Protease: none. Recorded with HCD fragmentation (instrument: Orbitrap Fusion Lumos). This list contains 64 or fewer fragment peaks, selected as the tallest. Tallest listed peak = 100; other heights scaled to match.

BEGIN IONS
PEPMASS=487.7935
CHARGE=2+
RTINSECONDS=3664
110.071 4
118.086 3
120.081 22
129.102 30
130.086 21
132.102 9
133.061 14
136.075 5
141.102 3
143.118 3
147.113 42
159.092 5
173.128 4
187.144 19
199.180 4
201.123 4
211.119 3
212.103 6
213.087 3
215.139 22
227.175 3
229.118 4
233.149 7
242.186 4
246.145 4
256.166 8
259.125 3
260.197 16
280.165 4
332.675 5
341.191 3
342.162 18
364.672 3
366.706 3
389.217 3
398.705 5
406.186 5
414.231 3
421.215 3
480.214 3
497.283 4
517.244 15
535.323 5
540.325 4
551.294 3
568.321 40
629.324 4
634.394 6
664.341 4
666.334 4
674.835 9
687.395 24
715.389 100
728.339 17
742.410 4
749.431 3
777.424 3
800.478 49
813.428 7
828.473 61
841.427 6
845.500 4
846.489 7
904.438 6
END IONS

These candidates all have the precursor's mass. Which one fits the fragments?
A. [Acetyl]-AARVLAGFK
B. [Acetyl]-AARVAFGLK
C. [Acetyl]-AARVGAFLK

Candidate C: [Acetyl]-AARVGAFLK. Count of matched b and y ions: 5 for A, 7 for B and 9 for C.

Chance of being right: 0.99
Annotation:
mz,ion
120.08,imm. F
129.10,y1-H2O
130.09,y1-NH3
147.11,y1
242.19,y2-H2O
260.20,y2
341.19,b3
389.22,internal-GAFL
497.28,b5
535.32,y5
540.33,a6
551.29,b6-NH3
568.32,b6
634.39,y6
687.40,a7
715.39,b7
800.48,a8
828.47,b8